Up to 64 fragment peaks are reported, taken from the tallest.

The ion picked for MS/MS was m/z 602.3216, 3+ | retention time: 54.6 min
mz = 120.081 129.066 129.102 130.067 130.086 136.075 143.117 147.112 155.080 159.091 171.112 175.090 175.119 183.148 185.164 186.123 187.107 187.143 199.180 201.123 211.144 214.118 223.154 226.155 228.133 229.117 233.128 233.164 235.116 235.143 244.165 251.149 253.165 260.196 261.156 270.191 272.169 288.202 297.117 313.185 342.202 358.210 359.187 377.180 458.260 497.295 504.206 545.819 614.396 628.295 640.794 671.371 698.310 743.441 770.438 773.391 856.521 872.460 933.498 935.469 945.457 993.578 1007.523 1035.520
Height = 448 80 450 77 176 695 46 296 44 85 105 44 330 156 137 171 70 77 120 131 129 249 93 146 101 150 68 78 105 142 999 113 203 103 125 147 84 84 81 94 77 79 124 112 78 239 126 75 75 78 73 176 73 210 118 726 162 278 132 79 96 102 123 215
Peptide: LRPYQDVYVNVVDPK
Confidence: almost certain
Modifications: none; Elemental formula: C83H129N21O24; Monoisotopic mass: 1803.9519 Da; Bonds covered: 8 of 14; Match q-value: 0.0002; Measured neutral mass: 1803.943 Da; Residues whose order the peaks leave open: L1-R2, P3-D6, N10-V11, V12-D13
Ions assigned:
129.102 y(1)-H2O
130.086 y(1)-NH3
136.075 Y immonium
147.112 y(1)
175.119 b(3)-H2O^2+
186.123 internal VN-CO
214.118 internal VN
226.155 y(2)-H2O
244.165 y(2)
253.165 b(2)-NH3
270.191 b(2)
313.185 internal VNV
377.180 internal YVN
458.260 y(4)
504.206 internal PYQD
671.371 y(6)
770.438 y(7)
773.391 b(6)
872.460 b(7)
933.498 y(8)
1007.523 a(8)
1035.520 b(8)
Probably mixed in: LPHLEAVVIGR, 2+, precursor 602.36. Ions: b(2) 211.144, y(6) 614.396, y(7) 743.441, y(8) 856.521, y(9) 993.578

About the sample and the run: Source organism: Mus musculus. Recorded for this sample: material: male germ cells; fraction: fraction 4. Proteins were digested with trypsin. MS2 spectra: HCD, acquired on Q Exactive HF.